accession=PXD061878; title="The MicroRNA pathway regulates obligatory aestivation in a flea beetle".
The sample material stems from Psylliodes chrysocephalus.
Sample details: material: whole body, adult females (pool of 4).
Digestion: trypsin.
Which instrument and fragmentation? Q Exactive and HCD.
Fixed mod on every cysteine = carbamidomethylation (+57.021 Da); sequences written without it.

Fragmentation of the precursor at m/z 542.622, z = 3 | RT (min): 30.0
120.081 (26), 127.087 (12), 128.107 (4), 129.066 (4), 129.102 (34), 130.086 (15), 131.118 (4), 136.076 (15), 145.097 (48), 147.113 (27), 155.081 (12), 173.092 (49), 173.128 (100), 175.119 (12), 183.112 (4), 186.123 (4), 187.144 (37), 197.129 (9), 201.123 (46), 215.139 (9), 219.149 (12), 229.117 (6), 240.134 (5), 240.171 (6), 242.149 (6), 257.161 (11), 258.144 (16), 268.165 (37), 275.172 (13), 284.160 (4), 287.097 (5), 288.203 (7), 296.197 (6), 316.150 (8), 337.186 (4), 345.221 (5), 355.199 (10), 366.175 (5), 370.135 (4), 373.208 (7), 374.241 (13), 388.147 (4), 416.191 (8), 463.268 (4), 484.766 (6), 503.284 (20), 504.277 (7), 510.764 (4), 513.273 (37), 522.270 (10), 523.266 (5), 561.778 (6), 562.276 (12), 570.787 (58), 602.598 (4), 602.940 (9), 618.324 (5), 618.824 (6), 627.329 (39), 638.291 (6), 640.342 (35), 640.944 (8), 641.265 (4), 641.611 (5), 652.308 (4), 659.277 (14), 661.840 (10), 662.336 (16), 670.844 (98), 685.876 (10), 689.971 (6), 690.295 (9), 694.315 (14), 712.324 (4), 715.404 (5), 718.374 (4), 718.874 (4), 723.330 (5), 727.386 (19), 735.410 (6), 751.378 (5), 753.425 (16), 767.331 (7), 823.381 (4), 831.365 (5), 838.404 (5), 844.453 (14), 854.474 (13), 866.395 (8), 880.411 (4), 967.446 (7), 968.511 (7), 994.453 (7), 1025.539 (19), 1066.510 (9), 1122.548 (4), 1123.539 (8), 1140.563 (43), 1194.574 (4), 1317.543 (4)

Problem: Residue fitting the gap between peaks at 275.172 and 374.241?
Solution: The residue matching the gap of 99.069 is valine (V), residue mass 99.068.

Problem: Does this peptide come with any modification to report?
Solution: None.

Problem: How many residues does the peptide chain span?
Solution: Length: 15 residues.

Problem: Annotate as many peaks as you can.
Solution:
147.113,y(1)
275.172,y(2)
374.241,y(3)
503.284,y(4)
640.342,y(5)
753.425,y(6)
854.474,y(7)
968.511,y(8)
484.766,y(8)(2+)
1025.539,y(9)
513.273,y(9)(2+)
1140.563,y(10)
570.787,y(10)(2+)
627.329,y(11)(2+)
670.844,y(12)(2+)
727.386,y(13)(2+)
173.092,b(2)
373.208,b(4)
129.102,y(1)-18
130.086,y(1)-17
257.161,y(2)-18
258.144,y(2)-17
735.410,y(6)-18
1122.548,y(10)-18
1123.539,y(10)-17
561.778,y(10)-18(2+)
562.276,y(10)-17(2+)
618.324,y(11)-18(2+)
661.840,y(12)-18(2+)
662.336,y(12)-17(2+)
718.374,y(13)-18(2+)
718.874,y(13)-17(2+)
155.081,b(2)-18
268.165,b(3)-18
355.199,b(4)-18
145.097,a(2)
173.128,int. IS-28
183.112,int. IS-18
187.144,int. TI-28
197.129,int. TI-18
201.123,int. IS
215.139,int. TI
229.117,int. ID
287.097,int. DGN
316.150,int. SID
366.175,int. HEV
388.147,int. DGNT
618.824,y(11)-18(2+) 13C

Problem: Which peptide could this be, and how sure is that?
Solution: ATISIDGNTLHEVQK
Probability: 0.99

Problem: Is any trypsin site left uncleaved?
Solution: No missed cleavages.

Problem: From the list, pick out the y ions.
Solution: y1, y2, y3, y4, y5, y6, y7, y8, y9, y10, y11, y12 and y13.

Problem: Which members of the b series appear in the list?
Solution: b2 and b4.